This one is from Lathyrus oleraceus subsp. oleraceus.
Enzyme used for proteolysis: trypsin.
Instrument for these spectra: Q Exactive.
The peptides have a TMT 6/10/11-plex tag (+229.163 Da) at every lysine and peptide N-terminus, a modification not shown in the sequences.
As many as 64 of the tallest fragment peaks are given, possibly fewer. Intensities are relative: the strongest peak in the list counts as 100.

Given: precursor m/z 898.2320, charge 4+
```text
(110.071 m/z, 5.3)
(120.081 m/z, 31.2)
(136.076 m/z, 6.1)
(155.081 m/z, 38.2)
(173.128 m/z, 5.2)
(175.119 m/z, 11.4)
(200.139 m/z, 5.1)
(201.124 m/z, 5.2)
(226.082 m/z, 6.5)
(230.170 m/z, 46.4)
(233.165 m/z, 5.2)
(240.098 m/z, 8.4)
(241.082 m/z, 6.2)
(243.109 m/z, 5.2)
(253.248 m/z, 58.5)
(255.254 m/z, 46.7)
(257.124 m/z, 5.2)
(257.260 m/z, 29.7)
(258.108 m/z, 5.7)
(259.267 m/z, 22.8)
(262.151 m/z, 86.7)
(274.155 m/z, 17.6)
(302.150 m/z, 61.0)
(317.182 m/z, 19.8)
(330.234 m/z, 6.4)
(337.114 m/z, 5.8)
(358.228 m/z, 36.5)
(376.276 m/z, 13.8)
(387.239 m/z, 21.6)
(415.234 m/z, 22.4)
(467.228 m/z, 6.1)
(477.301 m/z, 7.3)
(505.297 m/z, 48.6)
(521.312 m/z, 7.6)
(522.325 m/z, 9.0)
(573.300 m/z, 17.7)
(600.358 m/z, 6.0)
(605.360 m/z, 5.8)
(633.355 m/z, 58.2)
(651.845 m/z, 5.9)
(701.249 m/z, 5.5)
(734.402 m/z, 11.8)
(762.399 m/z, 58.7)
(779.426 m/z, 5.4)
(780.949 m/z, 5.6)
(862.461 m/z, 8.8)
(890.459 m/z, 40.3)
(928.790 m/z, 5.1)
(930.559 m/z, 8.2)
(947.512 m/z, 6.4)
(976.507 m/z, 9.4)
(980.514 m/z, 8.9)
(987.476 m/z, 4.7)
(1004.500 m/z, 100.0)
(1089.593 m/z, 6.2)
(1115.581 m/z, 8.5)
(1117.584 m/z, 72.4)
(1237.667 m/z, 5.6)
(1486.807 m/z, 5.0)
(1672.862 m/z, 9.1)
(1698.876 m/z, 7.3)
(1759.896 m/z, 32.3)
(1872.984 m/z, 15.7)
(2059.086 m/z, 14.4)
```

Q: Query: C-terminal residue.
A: The residue is arginine (R).

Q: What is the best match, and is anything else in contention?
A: QFQEQNLPGFLVSLSGELANEEKPVDSR - secure

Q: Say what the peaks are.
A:
120.081  immonium F
155.081  internal PG
173.128  internal SL-CO
175.119  y1
201.124  internal SL
230.170  whole tag
240.098  internal QE-H2O
243.109  internal QN
258.108  internal QE
262.151  y2
302.150  internal PGF
330.234  a1
358.228  b1
415.234  internal LPGF
477.301  a2
505.297  b2
573.300  y5
605.360  a3
633.355  b3
651.845  y9++
734.402  a4
762.399  b4
862.461  a5
890.459  b5
930.559  y6
976.507  a6
980.514  y16++
987.476  b6-NH3
1004.500  b6
1089.593  a7
1117.584  b7
1486.807  y11
1672.862  y13
1759.896  y14
1872.984  y15
2059.086  y17

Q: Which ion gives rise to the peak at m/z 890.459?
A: mz=890.459; ion=b5; description=the first 5 residues (QFQEQ), charge 1+